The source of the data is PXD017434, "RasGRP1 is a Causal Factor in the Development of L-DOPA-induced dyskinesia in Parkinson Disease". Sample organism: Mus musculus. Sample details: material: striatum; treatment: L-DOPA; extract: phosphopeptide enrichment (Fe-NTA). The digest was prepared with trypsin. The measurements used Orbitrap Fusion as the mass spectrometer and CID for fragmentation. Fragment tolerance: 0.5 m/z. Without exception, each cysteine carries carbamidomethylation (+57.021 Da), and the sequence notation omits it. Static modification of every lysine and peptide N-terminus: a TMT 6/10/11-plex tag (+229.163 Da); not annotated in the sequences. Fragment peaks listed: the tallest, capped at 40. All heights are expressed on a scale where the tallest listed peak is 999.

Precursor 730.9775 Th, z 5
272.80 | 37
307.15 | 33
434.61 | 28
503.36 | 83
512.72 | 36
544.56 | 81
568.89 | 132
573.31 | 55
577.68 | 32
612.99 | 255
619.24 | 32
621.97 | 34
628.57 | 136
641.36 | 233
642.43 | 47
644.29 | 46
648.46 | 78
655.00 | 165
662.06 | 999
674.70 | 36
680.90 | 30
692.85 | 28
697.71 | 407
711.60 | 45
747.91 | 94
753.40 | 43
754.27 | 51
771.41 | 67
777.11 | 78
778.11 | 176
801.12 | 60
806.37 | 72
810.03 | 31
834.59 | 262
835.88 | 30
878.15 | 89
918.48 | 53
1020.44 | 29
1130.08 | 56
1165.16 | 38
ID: GASPVPESSLTADLLSVDAFAAPSPASTAS(ph)PAK
Estimated probability: 0.55
Other contenders: anything else - 0.45
Neutral mass: 3649.851 Da
Peak annotations:
272.80 | 37 = y3²⁺
307.15 | 33 = n/a
434.61 | 28 = n/a
503.36 | 83 = n/a
512.72 | 36 = n/a
544.56 | 81 = y3
568.89 | 132 = n/a
573.31 | 55 = n/a
577.68 | 32 = n/a
612.99 | 255 = y11-H3PO4²⁺
619.24 | 32 = n/a
621.97 | 34 = n/a
628.57 | 136 = b11²⁺
641.36 | 233 = b5
642.43 | 47 = b5+i
644.29 | 46 = n/a
648.46 | 78 = y12-H3PO4²⁺
655.00 | 165 = n/a
662.06 | 999 = y11²⁺
674.70 | 36 = n/a
680.90 | 30 = n/a
692.85 | 28 = n/a
697.71 | 407 = y12²⁺
711.60 | 45 = y4
747.91 | 94 = n/a
753.40 | 43 = n/a
754.27 | 51 = n/a
771.41 | 67 = n/a
777.11 | 78 = n/a
778.11 | 176 = b14²⁺
801.12 | 60 = n/a
806.37 | 72 = n/a
810.03 | 31 = n/a
834.59 | 262 = b15²⁺
835.88 | 30 = n/a
878.15 | 89 = b16²⁺
918.48 | 53 = n/a
1020.44 | 29 = n/a
1130.08 | 56 = n/a
1165.16 | 38 = b22²⁺